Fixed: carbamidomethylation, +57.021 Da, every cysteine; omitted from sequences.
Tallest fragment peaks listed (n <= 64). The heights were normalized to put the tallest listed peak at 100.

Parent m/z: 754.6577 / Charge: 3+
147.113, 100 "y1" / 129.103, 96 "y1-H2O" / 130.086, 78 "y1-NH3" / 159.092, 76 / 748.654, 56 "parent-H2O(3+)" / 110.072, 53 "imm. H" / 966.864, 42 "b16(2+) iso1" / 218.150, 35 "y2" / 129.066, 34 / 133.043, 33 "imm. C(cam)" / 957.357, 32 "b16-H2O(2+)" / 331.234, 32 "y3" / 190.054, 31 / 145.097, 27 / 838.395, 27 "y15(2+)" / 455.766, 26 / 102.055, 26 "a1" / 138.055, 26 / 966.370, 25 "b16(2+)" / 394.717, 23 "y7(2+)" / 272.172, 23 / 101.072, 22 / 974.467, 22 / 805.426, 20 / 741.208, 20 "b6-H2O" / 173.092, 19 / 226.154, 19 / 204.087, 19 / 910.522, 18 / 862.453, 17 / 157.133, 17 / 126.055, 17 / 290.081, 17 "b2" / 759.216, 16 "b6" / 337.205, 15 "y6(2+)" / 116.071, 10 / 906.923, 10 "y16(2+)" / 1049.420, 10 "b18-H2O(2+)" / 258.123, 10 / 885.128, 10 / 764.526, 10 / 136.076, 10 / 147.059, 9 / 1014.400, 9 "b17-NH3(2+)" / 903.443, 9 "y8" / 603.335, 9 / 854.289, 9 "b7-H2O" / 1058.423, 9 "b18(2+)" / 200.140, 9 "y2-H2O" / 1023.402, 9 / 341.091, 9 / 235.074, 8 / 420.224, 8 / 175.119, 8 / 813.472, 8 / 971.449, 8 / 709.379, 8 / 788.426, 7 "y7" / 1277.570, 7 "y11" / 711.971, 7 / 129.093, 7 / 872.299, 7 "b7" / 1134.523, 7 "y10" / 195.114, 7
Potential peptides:
1) ECCHGDLLE[Methyl]CADDRADLAK [high, 90%]
Modified residues: methylation on E9; Chemical formula: C89H144N28O35S3; Calculated mass: 2260.9511 Da; Intensity explained: 58%; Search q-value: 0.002; Measured neutral mass: 2260.951 Da; Order not fixed by the main ion series: E1-C2, G5-D6, C10-A11, R14-D16

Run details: Taxonomy: Homo sapiens. Recorded for this sample: strain: 5-8F nasopharyngeal carcinoma cell line; material: cell lysate; health: nasopharyngeal carcinoma; extract: anti-EphA2 co-immunoprecipitate, SDS-PAGE in-gel tryptic digest. Proteolysis was carried out with trypsin. Mass spectrometer Q Exactive, fragmentation HCD.